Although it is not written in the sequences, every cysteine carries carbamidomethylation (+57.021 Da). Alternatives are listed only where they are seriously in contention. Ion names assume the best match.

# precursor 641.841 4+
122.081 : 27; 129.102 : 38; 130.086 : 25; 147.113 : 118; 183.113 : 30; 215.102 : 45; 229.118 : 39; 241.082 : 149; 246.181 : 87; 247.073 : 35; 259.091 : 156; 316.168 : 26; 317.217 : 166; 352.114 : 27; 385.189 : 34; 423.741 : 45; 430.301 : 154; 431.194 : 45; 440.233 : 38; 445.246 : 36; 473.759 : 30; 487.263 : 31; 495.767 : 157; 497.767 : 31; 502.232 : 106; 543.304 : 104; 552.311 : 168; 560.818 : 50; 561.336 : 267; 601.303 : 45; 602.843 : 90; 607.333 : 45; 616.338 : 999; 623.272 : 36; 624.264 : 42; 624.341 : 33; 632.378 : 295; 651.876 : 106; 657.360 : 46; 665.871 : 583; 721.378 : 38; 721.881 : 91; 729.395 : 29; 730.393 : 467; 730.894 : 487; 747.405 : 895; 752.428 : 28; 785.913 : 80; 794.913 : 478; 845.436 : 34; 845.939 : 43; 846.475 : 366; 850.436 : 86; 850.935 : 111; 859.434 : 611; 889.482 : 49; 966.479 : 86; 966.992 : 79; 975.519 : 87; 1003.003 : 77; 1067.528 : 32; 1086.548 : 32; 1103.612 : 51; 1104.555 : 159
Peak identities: 147.113 [y1 +K], 246.181 [y2 +V], 317.217 [y3 +A], 430.301 [y4 +L], 561.336 [y5 +M], 632.378 [y6 +A], 747.405 [y7 +D], 846.475 [y8 +V], 423.741 [y8 2+], 975.519 [y9 +E], 1104.555 [y10 +E], 752.428 [b6], 889.482 [b7 +H], 445.246 [b7 2+], 495.767 [b8 2+ +T], 1103.612 [b9 +L], 552.311 [b9 2+], 616.338 [b10 2+ +Q], 665.871 [b11 2+ +V], 730.393 [b12 2+ +E], 487.263 [b12 3+], 794.913 [b13 2+ +E], 859.434 [b14 2+ +E], 966.479 [b16 2+ +VD], 1067.528 [b18 2+ +AM], 129.102 [y1-H2O], 130.086 [y1-NH3], 729.395 [y7-H2O], 1086.548 [y10-H2O], 543.304 [b9-H2O 2+], 607.333 [b10-H2O 2+], 657.360 [b11-NH3 2+], 721.881 [b12-NH3 2+], 785.913 [b13-H2O 2+], 850.436 [b14-H2O 2+], 215.102 [int VD], 229.118 [int VE], 241.082 [int EE-H2O], 259.091 [int EE], 316.168 [int AML], 431.194 [int DAML], 730.894 [b12 2+ 13C], 850.935 [b14-H2O 2+ 13C]
Best candidate: RPIAQWHTLQVEEEVDAMLAVK at M+1
Estimated confidence: very likely, 90%
Formula: C114H183N31O34S
Matched intensity: 89%
Bond coverage: 16 of 21
Protein: Synaptotagmin-1 (SYT1, P21579)

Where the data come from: Organism(s): Homo sapiens. Cleaved with trypsin. Fragmentation by HCD.